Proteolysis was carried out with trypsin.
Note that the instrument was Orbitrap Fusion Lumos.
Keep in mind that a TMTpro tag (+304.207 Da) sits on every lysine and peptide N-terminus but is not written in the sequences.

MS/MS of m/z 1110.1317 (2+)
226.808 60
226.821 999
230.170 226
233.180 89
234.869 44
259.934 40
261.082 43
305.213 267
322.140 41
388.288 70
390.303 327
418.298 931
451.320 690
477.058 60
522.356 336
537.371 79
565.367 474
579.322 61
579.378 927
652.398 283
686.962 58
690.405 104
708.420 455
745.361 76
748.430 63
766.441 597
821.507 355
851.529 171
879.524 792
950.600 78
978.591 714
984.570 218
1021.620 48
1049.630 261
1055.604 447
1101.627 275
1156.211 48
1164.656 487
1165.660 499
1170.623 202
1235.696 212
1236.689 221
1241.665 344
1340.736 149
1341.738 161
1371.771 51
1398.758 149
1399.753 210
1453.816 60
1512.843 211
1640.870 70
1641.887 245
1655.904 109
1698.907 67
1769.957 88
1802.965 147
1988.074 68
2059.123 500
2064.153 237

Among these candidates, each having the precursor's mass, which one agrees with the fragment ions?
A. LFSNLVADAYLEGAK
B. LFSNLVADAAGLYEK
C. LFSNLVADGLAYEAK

Result: A, LFSNLVADAYLEGAK. b and y ions with a match: 22 for A, 16 for B and 15 for C.

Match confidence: 0.99
Fragment ions: 305.21 [intact tag], 390.30 [a1], 418.30 [b1], 451.32 [y1], 522.36 [y2], 537.37 [a2], 565.37 [b2], 579.38 [y3], 652.40 [b3], 690.41 [y4-H2O], 708.42 [y4], 748.43 [b4-H2O], 766.44 [b4], 821.51 [y5], 851.53 [a5], 879.52 [b5], 950.60 [a6], 978.59 [b6], 984.57 [y6], 1049.63 [b7], 1055.60 [y7], 1101.63 [parent-NH3 2+], 1164.66 [b8], 1165.66 [b8 13C], 1170.62 [y8], 1235.70 [b9], 1236.69 [b9 13C], 1241.67 [y9], 1340.74 [y10], 1341.74 [y10 13C], 1398.76 [b10], 1399.75 [b10 13C], 1453.82 [y11], 1640.87 [b12]